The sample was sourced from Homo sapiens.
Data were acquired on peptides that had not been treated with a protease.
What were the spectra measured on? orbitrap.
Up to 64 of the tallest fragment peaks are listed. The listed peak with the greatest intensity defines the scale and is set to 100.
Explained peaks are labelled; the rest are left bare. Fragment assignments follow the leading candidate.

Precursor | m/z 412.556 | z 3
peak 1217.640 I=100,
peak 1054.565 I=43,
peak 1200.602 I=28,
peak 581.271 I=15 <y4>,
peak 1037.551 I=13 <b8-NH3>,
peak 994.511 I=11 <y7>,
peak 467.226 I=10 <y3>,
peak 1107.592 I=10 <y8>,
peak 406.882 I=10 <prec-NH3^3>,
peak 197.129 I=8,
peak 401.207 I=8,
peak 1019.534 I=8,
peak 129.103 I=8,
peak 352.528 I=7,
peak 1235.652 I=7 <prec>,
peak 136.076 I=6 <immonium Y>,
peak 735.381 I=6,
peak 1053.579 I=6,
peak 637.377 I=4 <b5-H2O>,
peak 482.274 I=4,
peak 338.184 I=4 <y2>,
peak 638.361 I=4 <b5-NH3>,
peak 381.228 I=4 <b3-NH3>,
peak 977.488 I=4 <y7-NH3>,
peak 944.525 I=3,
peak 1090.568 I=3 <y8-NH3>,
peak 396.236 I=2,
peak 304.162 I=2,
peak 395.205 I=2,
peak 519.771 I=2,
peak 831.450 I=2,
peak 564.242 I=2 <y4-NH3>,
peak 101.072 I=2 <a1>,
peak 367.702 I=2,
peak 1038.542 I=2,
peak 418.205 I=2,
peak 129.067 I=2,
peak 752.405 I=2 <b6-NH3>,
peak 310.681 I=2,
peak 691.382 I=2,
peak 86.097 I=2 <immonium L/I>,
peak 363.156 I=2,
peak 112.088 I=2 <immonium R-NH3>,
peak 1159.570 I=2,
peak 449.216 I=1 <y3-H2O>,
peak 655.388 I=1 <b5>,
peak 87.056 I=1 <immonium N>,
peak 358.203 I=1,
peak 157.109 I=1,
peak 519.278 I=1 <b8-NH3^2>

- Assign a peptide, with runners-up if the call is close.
  QIREKNERY
Match probability: 99%

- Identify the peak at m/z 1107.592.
  That peak, m/z 1107.592, is y8: the last 8 residues (IREKNERY), charge 1+.

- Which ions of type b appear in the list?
  b5.

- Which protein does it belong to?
  E3 ubiquitin-protein ligase UBR1 (UBR1, Q8IWV7), residues 218 to 226.

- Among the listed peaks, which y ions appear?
  y2, y3, y4, y7 and y8.